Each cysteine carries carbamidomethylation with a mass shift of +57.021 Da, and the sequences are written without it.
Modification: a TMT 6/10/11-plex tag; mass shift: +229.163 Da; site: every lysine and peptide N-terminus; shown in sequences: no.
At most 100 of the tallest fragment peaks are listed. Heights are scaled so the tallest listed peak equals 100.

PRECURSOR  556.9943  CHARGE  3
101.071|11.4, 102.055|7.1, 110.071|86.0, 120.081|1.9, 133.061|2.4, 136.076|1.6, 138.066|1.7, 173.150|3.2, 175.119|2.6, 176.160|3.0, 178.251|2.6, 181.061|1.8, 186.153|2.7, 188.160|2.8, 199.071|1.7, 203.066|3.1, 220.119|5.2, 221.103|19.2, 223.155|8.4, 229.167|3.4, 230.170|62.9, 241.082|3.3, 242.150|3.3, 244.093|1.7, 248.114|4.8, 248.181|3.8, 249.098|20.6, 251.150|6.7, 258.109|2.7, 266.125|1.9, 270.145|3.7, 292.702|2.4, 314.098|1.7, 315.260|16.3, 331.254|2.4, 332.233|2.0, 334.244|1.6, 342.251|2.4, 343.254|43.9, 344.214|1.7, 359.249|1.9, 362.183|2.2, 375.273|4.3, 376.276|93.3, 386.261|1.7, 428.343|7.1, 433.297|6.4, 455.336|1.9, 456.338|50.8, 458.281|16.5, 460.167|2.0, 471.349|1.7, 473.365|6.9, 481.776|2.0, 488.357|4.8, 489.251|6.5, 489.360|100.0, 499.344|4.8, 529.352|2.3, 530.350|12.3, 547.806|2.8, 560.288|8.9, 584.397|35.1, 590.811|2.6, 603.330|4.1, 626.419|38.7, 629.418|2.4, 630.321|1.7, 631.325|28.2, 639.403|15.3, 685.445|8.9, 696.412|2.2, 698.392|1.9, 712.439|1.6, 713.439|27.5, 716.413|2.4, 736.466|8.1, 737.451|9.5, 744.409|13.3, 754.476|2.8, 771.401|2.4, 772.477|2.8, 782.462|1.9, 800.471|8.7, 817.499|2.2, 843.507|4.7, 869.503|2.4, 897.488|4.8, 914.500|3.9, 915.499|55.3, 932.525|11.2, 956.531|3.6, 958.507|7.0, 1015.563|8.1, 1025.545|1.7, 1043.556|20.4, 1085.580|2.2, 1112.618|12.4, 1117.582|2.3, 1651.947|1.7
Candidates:
- LIQESDQHLK (very high, 99%)
Formula: C68[13C]8H127N17[15N]2O22
Mass error: -0.1 ppm
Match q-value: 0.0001
Source protein: Transcription elongation regulator 1 (TCERG1, O14776)
Residues: 1036-1045
Species: Homo sapiens
Observed mass: 1667.961 Da
Order not shown by the fragments: none
Fragment ions: 101.071 Imm-Q, 102.055 Imm-E, 110.071 Imm-H, 203.066 internal SD, 223.155 internal HL-CO, 230.170 tag ion, 242.150 internal IQ, 244.093 internal DQ, 251.150 internal HL, 258.109 internal QE, 266.125 internal QH, 315.260 a1, 343.254 b1, 359.249 y1-NH3, 376.276 y1, 428.343 a2, 456.338 b2, 460.167 internal QESD, 471.349 y2-H2O, 489.360 y2, 584.397 b3, 590.811 b8++, 626.419 y3, 685.445 a4, 696.412 b4-NH3, 713.439 b4, 736.466 y4-H2O, 737.451 y4-NH3, 754.476 y4, 772.477 a5, 782.462 b5-H2O, 800.471 b5, 869.503 y5, 897.488 b6-H2O, 915.499 b6, 956.531 y6, 1015.563 a7, 1025.545 b7-H2O, 1043.556 b7, 1085.580 y7

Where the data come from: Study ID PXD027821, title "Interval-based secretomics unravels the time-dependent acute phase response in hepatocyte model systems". The sample derives from Homo sapiens. Sample conditions: material: secretome (cell culture supernatant). Proteins were proteolysed with trypsin. Spectra from Q Exactive.